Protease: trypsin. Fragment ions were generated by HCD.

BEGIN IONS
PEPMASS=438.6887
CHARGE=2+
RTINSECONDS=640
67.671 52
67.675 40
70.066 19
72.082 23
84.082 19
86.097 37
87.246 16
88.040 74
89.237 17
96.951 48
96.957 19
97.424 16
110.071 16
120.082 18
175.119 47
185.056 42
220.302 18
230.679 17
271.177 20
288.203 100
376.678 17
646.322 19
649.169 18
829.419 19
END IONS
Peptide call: DDNEDLR
Chance of being right: 95%
PTMs: none
Elemental formula: C33H53N11O17
Calculated mass: 875.3621 Da
Neutral mass: 875.363 Da
Order not shown by the fragments: N3-D5
Assigned peaks: 86.097 -> immonium L/I, 88.040 -> a(1), 175.119 -> y(1), 271.177 -> y(2)-NH3, 288.203 -> y(2), 646.322 -> y(5)